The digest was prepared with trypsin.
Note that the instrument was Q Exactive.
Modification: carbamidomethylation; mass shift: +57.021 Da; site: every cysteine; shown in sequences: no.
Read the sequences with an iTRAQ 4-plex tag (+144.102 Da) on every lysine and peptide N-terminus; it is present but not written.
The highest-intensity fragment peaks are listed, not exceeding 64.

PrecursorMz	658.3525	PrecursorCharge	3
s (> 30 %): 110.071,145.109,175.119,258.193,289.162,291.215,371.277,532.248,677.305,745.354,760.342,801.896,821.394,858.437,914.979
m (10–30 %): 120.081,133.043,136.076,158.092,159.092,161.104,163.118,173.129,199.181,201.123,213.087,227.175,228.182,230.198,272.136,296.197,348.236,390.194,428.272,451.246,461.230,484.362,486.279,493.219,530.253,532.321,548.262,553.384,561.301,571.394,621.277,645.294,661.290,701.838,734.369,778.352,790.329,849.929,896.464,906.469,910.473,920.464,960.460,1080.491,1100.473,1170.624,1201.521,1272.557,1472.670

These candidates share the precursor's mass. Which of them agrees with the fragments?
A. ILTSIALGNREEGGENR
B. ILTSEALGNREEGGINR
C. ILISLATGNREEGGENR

C
Compare the matched b and y ions: 9 for A, 6 for B and 14 for C.

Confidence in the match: 0.99
Marked peaks: 175.119: y1+, 289.162: y2+, 532.248: y5+, 661.290: y6+, 790.329: y7+, 645.294: y12++, 701.838: y13++, 745.354: y14++, 801.896: y15++, 858.437: y16++, 258.193: b1+, 371.277: b2+, 484.362: b3+, 571.394: b4+, 158.092: y1-NH3+, 272.136: y2-NH3+, 1100.473: y10-NH3+, 1201.521: y11-NH3+, 1272.557: y12-NH3+, 1472.670: y14-NH3+, 849.929: y16-NH3++, 553.384: b4-H2O+, 230.198: a1+, 173.129: internal-IS-CO, 199.181: internal-LI-CO, 201.123: internal-IS, 227.175: internal-LI, 145.109: cleaved tag